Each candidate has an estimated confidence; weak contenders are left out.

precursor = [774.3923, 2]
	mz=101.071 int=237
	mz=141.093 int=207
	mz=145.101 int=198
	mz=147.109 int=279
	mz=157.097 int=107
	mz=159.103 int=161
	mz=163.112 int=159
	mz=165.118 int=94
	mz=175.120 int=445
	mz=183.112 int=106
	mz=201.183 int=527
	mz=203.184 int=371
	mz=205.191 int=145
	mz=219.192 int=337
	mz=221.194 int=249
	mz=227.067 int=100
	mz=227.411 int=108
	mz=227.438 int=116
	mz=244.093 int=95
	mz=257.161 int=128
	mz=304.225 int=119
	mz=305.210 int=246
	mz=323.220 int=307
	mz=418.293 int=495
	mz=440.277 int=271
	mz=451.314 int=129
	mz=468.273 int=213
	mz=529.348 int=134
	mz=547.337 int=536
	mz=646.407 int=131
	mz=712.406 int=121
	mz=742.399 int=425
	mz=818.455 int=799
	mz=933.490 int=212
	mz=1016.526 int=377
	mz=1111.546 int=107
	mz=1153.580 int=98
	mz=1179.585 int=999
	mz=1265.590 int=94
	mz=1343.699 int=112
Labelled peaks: 175.120 y1, 257.161 y2-17, 440.277 a1, 468.273 b1, 529.348 y5, 742.399 parent-64^2, 818.455 y8, 933.490 y9, 1016.526 y10-64, 1111.546 b8-64
Assignment: [+304.2054]-YM[+15.9949]DGMTVGVVR - 0.99
Modifications: an iTRAQ 8-plex tag on the N-terminus and oxidation on M2
Elemental formula: C59[13C]7H110N17[15N]O20S2
Monoisotopic mass: 1546.7790 Da
Explained intensity: 31%
Cleavages seen: 5 of 10
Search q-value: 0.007
Precursor neutral mass: 1546.770 Da

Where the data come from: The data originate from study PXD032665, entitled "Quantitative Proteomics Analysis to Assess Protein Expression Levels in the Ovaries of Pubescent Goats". The sample material stems from Capra hircus. Proteolysis: trypsin. The peptides were measured on Q Exactive HF.